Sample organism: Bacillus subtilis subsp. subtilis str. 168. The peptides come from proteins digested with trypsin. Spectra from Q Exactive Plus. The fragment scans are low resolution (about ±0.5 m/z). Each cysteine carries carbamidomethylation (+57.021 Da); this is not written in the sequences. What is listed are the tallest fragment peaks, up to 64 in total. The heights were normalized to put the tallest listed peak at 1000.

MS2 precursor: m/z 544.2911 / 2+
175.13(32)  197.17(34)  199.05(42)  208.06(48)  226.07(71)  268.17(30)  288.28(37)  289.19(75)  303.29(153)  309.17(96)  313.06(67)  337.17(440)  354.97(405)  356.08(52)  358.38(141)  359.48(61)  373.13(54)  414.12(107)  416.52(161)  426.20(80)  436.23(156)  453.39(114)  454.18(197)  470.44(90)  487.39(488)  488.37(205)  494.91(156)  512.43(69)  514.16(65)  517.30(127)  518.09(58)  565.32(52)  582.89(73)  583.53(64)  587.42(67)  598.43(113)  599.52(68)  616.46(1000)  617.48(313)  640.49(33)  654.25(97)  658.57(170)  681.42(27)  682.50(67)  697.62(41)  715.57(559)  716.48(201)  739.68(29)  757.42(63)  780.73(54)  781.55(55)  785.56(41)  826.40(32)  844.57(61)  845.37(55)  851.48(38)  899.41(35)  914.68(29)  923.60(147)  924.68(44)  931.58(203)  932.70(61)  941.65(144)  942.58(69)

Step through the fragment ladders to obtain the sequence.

Precursor m/z 544.2911, charge 2+, neutral mass 1086.568 Da.

y series (read from the C-terminus; start 19.018, water plus a proton):
y2 303.29: +284.27 = a gap consistent with F + H, or H + M(+15.99), or K/Q + R
y3 416.52: +113.23 = L/I
y4 487.39: +70.87 = A
y5 616.46: +129.07 = E
y6 715.57: +99.11 = V
y7 844.57: +129.00 = E
y8 931.58: +87.01 = S
Step from the last y ion to MH+: 155.99 = a gap consistent with R, or G + V

b ladder (N-terminus first), start = proton (1.007):
b 373.13: +372.12 = a gap consistent with W + W
b 785.56: +412.43 = a gap of unknown composition
b 941.65: +156.09 = R
Step from the last b ion to MH+ less water: 127.91 = K/Q

These steps get as far as (155.99 Da)SEVEALR(K/Q), leaving the gaps open. L stands for leucine or isoleucine, which have the same mass.

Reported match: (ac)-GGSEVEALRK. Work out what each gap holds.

- (ac)-GG: calculated 156.053, observed 155.99
Calculated mass 1086.567 Da; observed 1086.568 Da.

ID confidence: 0.85
Explained peaks: {"226.07": "b3-H2O", "303.29": "y2", "358.38": "y6^2", "373.13": "b4", "416.52": "y3", "454.18": "b5-H2O", "470.44": "y4-NH3", "487.39": "y4", "488.37": "y4 isotope", "494.91": "y9^2", "598.43": "y5-H2O", "616.46": "y5", "617.48": "y5 isotope", "654.25": "b7-H2O", "715.57": "y6", "716.48": "y6 isotope", "757.42": "a8", "785.56": "b8", "844.57": "y7", "923.60": "b9-H2O", "924.68": "b9-H2O isotope", "931.58": "y8", "932.70": "y8 isotope", "941.65": "b9", "942.58": "b9 isotope"}